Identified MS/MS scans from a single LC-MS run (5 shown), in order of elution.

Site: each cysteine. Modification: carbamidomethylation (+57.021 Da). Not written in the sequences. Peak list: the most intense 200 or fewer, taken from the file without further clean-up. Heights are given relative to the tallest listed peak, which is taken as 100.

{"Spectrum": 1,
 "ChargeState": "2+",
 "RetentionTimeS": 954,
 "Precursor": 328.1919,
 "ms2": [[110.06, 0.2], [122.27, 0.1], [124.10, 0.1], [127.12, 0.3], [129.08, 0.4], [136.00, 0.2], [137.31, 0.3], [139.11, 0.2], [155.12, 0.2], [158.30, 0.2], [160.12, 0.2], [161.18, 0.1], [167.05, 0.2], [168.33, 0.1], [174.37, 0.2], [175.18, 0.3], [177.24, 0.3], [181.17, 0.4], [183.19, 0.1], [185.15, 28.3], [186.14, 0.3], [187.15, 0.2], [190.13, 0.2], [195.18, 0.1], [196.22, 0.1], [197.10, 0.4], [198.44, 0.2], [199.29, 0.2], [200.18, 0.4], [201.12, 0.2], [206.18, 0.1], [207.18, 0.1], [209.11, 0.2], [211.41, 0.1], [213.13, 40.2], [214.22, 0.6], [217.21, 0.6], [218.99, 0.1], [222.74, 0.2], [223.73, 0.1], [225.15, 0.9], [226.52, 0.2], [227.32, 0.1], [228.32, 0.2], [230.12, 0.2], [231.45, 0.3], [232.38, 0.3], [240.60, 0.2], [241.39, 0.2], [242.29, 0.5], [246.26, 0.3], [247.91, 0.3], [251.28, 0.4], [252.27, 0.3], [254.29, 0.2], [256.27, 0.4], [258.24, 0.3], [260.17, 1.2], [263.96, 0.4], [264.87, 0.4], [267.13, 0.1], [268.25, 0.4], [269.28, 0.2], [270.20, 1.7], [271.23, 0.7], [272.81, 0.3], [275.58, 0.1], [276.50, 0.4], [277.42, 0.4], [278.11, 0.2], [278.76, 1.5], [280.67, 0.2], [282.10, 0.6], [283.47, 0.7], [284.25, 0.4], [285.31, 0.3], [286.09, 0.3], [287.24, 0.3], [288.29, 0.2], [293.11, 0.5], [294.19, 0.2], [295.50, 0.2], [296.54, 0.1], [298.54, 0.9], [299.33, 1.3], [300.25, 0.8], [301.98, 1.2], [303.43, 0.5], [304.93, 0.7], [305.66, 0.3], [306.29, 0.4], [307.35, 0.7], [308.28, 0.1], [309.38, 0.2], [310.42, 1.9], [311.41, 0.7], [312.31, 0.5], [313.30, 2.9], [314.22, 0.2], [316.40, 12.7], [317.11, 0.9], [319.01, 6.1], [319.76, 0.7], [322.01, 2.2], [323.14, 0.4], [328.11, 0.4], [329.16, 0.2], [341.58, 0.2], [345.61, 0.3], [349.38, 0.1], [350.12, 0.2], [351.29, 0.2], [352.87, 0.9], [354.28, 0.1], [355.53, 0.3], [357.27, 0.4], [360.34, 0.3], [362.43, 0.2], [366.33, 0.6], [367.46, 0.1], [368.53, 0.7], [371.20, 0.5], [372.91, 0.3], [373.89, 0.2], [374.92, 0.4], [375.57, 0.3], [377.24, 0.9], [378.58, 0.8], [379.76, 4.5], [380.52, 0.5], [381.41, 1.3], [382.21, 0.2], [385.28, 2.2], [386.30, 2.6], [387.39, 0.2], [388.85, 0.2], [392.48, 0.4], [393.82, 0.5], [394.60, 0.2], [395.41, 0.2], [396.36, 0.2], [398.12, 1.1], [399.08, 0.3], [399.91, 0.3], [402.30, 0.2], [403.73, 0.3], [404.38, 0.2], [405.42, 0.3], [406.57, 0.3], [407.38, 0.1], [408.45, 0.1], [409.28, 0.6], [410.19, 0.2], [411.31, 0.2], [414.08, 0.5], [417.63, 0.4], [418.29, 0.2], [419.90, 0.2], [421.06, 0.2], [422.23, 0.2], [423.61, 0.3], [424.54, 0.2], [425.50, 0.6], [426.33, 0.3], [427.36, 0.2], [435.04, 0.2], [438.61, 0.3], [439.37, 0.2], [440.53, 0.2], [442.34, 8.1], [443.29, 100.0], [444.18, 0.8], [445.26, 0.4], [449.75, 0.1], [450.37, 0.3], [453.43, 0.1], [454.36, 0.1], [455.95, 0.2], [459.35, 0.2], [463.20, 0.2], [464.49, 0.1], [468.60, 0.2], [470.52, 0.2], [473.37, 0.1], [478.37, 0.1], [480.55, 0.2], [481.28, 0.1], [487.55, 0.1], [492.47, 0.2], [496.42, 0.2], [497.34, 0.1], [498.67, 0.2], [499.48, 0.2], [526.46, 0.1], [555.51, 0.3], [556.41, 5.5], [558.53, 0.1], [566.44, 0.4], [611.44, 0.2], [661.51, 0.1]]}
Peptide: VLGGSGR[Label:13C(6)15N(4)] [confident, 98%]
Error: +0.6 ppm | Intensity explained: 62% | Protein match: Large ribosomal subunit protein uL14 (rplN, A6QJ82) | Neutral mass: 654.369 Da | Residues whose order the peaks leave open: G3-G6
Peak assignments: 185.15 = y1; 443.29 = y5; 556.41 = y6; 213.13 = b2; 444.18 = y5 iso1

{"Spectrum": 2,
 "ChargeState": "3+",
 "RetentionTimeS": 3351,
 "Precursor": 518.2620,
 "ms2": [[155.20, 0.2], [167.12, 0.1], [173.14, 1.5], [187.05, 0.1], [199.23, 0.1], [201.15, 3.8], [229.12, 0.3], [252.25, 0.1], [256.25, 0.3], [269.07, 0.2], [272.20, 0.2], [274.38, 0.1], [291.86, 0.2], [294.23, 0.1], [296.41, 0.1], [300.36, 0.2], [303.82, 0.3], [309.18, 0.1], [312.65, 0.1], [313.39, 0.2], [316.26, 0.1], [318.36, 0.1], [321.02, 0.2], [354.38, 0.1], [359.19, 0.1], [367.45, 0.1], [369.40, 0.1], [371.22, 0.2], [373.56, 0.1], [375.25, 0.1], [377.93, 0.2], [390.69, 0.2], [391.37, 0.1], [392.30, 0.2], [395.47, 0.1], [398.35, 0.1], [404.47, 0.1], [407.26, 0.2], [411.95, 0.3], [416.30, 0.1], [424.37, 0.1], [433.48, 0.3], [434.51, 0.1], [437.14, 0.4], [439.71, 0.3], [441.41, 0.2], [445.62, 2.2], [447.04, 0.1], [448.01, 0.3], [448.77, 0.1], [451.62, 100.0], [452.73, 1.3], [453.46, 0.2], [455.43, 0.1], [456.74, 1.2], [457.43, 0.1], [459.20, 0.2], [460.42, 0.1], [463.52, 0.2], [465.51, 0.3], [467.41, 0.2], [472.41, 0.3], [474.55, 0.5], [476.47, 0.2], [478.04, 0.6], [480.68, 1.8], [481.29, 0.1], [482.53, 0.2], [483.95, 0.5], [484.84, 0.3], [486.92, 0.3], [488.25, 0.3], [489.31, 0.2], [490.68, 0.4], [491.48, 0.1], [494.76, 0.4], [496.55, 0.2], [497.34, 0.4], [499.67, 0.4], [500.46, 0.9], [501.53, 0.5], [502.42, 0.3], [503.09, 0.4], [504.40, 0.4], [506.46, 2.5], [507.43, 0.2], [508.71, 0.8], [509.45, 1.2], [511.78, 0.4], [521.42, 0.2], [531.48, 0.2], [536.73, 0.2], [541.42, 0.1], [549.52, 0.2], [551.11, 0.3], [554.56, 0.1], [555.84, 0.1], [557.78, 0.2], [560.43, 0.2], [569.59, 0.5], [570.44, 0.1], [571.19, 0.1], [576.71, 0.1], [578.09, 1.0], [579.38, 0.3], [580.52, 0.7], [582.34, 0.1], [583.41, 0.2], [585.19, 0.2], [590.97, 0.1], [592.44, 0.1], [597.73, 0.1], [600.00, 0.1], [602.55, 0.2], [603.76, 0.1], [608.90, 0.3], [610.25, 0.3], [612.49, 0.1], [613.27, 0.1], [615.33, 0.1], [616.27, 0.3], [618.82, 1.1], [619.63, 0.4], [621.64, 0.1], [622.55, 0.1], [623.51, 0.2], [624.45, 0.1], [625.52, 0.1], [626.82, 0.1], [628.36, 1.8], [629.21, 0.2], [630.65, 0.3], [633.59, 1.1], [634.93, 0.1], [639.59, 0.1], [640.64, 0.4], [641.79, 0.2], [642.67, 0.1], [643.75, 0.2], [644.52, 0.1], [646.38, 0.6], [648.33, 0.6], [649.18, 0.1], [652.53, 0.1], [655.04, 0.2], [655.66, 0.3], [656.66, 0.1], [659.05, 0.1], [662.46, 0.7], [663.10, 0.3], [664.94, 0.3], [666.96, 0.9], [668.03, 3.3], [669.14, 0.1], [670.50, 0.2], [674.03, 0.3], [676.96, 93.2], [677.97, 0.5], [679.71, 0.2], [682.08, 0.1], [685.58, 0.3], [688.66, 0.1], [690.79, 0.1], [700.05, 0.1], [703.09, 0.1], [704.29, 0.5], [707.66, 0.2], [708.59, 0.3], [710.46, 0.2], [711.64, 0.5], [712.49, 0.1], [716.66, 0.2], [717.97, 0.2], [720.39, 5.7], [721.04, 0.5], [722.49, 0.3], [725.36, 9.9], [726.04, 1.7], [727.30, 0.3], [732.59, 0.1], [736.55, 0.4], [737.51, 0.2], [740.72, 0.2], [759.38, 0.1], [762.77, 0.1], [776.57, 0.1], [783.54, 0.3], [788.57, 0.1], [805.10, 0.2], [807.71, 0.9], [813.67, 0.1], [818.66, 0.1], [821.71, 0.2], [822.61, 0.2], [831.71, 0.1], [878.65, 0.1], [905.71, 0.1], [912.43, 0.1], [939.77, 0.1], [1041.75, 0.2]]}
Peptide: LSPTIEEHDFQTK[Label:13C(6)15N(2)] [fairly confident, 90%]
Error: -1.2 ppm | Intensity explained: 75% | Protein match: Translation initiation factor IF-3 (infC, A6QHL4) | Neutral mass: 1551.764 Da | Residues whose order the peaks leave open: P3-K13
Peak assignments: 676.96 = y11^2+; 451.62 = y11^3+; 720.39 = y12^2+; 201.15 = b2; 668.03 = y11-H2O^2+

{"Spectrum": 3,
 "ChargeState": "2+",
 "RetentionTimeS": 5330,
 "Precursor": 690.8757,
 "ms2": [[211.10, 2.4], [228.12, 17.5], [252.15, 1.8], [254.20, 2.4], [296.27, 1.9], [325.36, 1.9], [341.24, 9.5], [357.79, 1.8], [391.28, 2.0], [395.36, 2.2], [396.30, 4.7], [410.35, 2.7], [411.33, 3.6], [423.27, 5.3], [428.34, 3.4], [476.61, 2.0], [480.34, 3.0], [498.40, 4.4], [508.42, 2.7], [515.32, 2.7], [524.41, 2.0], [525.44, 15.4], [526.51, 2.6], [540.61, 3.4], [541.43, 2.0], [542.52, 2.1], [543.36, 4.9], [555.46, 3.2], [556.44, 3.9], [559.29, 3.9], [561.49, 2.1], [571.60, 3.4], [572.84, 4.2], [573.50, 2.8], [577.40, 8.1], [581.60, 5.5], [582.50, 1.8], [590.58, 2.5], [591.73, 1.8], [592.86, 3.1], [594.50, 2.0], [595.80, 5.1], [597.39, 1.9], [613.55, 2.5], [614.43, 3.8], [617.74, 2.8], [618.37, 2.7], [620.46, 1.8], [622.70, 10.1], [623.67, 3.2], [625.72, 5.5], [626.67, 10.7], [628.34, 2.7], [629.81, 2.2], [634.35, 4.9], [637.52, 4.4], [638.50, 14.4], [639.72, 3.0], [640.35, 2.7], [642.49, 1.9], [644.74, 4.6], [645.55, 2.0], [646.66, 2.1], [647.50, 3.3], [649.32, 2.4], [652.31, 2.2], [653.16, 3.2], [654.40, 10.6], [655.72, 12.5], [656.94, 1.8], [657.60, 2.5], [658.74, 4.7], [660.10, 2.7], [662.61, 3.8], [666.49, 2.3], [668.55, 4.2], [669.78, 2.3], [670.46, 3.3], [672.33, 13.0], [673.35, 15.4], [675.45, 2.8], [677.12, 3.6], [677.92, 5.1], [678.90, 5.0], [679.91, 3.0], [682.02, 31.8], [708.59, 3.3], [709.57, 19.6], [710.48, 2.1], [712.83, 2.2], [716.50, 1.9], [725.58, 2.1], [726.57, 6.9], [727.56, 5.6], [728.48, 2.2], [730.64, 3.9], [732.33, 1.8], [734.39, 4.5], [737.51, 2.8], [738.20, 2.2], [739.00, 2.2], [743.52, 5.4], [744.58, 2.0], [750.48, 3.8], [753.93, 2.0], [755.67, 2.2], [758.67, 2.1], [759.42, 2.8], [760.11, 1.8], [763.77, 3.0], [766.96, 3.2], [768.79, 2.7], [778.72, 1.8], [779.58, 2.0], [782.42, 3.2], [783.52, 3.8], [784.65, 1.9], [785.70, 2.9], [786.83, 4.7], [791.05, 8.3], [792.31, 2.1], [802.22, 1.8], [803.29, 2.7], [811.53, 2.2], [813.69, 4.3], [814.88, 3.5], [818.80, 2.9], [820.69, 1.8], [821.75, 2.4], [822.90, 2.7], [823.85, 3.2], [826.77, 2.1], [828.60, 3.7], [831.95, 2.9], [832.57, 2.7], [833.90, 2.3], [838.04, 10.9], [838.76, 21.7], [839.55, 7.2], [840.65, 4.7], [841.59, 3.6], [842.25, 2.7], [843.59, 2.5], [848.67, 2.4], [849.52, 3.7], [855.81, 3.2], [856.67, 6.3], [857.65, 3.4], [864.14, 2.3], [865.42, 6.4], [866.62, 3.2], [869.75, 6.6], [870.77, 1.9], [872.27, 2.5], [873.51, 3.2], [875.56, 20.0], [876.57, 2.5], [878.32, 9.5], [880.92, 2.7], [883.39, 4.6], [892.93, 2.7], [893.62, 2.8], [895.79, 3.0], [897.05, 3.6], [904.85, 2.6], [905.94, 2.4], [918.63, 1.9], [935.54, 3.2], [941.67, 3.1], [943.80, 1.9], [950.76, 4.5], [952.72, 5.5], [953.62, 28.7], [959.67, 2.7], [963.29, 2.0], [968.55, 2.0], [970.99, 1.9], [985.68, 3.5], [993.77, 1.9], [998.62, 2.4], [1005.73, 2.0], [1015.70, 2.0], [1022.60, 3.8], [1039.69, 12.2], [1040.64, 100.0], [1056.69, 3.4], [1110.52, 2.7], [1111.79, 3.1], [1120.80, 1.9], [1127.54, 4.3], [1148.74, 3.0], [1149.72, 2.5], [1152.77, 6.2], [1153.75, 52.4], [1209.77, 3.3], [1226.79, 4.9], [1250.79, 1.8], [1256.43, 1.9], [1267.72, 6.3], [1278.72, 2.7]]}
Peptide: INISDEAIEAAVK[Label:13C(6)15N(2)] [confident, 99%]
Error: -1.4 ppm | Intensity explained: 41% | Protein match: ATP-dependent Clp protease ATP-binding subunit ClpC (clpC, Q99W78) | Neutral mass: 1379.737 Da | Residues whose order the peaks leave open: none
Peak assignments: 254.20 = y2; 325.36 = y3; 396.30 = y4; 525.44 = y5; 638.50 = y6; 709.57 = y7; 838.76 = y8; 953.62 = y9; 1040.64 = y10; 1153.75 = y11; 577.40 = y11^2+; 1267.72 = y12; 228.12 = b2; 341.24 = b3; 428.34 = b4; 543.36 = b5; 672.33 = b6; 743.52 = b7; 1056.69 = b10; 1226.79 = b12; 508.42 = y5-NH3; 1022.60 = y10-H2O; 410.35 = b4-H2O; 411.33 = b4-NH3; 654.40 = b6-H2O; 968.55 = b9-NH3; 1039.69 = b10-NH3; 682.02 = parent-H2O^2+; 526.51 = y5 iso1; 710.48 = y7 iso1; 744.58 = b7 iso1

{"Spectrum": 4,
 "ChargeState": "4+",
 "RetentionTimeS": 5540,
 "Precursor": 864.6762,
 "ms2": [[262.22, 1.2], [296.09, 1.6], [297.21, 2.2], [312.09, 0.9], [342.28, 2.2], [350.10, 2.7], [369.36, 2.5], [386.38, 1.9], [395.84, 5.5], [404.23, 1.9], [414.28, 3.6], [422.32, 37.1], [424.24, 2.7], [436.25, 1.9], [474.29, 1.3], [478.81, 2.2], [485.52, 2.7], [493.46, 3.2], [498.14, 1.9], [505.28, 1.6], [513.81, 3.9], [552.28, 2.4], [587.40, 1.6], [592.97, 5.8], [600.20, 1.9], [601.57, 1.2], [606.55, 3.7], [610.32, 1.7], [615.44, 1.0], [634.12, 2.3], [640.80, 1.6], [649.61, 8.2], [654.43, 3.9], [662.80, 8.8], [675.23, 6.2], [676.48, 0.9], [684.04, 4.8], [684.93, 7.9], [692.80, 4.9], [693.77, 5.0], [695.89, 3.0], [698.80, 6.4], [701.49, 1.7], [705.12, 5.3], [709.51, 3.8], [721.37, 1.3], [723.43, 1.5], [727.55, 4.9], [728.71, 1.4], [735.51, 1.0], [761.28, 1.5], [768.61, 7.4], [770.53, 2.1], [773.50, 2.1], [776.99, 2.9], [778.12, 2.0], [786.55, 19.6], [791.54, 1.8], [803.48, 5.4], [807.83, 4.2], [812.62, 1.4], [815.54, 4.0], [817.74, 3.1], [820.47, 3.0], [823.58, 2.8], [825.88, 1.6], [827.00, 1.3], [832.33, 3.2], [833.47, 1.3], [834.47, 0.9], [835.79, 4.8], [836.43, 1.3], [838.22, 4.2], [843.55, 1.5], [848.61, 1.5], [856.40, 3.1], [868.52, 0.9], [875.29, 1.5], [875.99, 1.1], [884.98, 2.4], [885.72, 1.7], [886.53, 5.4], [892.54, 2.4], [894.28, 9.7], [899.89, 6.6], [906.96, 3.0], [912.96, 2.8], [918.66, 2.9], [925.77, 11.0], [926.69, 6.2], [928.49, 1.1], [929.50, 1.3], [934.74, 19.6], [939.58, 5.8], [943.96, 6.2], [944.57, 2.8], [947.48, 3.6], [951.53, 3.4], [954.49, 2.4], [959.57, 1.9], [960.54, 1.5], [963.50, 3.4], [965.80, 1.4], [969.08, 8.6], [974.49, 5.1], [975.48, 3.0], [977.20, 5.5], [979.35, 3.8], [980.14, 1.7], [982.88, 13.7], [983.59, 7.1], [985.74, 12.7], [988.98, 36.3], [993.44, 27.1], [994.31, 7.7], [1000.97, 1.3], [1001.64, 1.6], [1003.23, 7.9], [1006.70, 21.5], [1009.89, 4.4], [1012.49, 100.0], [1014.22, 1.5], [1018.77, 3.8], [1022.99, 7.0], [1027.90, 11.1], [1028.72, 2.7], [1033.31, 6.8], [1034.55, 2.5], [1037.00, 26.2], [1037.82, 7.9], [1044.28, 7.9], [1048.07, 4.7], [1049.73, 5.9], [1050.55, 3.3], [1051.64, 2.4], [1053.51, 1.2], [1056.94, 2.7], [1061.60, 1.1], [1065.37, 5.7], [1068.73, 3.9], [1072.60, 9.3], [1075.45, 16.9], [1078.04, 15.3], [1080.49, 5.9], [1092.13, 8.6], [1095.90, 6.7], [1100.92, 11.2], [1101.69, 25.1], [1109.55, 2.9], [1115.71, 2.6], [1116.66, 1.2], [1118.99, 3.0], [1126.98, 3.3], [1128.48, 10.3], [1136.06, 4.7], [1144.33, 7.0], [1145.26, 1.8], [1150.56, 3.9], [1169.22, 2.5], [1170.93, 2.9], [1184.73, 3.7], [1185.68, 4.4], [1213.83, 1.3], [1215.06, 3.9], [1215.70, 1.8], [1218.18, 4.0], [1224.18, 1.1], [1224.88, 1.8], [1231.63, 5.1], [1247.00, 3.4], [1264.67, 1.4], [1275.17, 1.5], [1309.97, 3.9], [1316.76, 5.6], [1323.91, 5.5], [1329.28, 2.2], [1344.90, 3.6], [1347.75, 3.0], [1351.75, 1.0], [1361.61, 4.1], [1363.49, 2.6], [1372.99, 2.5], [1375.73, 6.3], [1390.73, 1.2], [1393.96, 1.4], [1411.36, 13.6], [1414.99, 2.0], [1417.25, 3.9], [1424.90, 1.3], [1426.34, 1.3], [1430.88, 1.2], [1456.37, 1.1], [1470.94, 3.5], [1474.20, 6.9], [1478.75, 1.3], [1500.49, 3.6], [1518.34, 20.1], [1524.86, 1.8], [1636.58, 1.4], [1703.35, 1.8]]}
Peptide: TIVFNTNHQELDGSETVVSGASCTTNSLAPVAK[Label:13C(6)15N(2)] [confident, 99%]
Error: -0.3 ppm | Intensity explained: 14% | Neutral mass: 3454.676 Da | Residues whose order the peaks leave open: T1-L11, D12-T16, V17-A21, S22-S27, P30-K33
Peak assignments: 422.32 = y4; 493.46 = y5; 606.55 = y6; 649.61 = b11^2+; 894.28 = b16^2+; 1100.92 = b21^2+; 1075.45 = y31-H2O^3+; 934.74 = b17-H2O^2+; 993.44 = b18^2+ or y29-H2O^3+; 1027.90 = b19-H2O^2+ or b19-NH3^2+

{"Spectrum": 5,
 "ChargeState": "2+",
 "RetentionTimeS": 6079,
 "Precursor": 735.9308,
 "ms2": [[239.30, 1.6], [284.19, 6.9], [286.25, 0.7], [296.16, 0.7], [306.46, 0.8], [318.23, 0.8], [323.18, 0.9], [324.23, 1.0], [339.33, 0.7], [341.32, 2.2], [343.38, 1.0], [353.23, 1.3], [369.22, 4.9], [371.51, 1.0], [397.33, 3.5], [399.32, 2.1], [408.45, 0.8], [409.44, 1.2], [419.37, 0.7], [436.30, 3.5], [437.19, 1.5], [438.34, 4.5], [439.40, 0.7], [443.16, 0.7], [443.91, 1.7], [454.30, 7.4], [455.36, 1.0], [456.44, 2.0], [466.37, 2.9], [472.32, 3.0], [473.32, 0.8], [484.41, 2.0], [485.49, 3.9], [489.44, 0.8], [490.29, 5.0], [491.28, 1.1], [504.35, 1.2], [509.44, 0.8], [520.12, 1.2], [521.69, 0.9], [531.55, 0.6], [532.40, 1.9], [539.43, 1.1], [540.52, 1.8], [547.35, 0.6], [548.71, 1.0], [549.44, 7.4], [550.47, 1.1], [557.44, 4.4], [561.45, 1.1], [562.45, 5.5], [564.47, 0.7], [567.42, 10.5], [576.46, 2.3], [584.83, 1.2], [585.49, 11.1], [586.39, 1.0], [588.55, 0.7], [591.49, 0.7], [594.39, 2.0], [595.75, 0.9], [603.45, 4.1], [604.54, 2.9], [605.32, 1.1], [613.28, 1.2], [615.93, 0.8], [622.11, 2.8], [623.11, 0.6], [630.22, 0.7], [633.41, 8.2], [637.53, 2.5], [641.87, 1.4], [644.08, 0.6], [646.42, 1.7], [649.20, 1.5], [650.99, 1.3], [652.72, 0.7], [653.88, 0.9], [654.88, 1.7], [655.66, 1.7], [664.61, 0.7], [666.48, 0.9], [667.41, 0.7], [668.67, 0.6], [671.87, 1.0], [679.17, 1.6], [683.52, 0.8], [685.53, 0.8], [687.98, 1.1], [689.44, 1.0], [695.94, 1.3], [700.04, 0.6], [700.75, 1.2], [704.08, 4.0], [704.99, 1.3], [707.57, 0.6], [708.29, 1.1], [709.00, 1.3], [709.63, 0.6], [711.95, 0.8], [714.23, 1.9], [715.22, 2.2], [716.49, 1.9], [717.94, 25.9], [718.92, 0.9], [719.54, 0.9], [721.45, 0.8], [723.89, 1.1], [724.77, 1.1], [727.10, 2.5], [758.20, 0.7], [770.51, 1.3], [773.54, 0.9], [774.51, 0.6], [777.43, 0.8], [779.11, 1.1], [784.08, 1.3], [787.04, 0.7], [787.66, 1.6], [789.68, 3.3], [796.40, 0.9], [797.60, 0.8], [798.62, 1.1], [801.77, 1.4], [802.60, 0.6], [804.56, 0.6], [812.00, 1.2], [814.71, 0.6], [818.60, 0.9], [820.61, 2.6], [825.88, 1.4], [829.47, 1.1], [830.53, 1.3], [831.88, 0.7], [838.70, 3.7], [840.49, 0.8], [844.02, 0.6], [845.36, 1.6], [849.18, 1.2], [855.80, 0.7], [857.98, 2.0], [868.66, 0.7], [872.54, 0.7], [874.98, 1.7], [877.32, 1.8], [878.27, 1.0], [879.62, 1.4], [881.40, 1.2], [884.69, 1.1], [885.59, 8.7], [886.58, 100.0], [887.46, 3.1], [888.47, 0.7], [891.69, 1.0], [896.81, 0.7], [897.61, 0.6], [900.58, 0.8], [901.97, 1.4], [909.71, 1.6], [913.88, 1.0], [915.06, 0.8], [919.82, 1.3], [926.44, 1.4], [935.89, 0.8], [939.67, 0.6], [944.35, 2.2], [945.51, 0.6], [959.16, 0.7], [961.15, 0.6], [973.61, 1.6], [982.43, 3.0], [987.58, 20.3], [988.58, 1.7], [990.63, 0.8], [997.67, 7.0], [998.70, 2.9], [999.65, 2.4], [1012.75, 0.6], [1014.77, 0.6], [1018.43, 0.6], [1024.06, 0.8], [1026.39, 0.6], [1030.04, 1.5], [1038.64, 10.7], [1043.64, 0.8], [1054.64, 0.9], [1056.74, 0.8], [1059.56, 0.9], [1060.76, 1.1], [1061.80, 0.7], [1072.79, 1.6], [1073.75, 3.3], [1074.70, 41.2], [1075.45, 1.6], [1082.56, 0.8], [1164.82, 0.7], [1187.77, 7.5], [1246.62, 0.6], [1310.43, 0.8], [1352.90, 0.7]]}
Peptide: LGIISTPGVAYLTR[Label:13C(6)15N(4)] [confident, 99%]
Error: -0.7 ppm | Intensity explained: 46% | Protein match: Phosphoglucosamine mutase (glmM, A6QJ02) | Neutral mass: 1469.847 Da | Residues whose order the peaks leave open: L1-I3, G8-V9, L12-R14
Peak assignments: 399.32 = y3; 562.45 = y4; 633.41 = y5; 789.68 = y7; 886.58 = y8; 987.58 = y9; 1074.70 = y10; 1187.77 = y11; 284.19 = b3; 397.33 = b4; 585.49 = b6; 838.70 = b9; 466.37 = b5-H2O; 567.42 = b6-H2O; 820.61 = b9-H2O; 557.44 = a6; 727.10 = parent-H2O^2+; 586.39 = b6 iso1; 887.46 = y8 iso1; 988.58 = y9 iso1

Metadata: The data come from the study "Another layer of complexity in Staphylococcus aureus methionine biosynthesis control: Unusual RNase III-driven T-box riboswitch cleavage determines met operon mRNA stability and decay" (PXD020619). The specimen is from Staphylococcus aureus subsp. aureus str. Newman. The digest was prepared with trypsin. Dissociation method: CID. Low-resolution MS/MS; allow 0.5 m/z on fragment masses.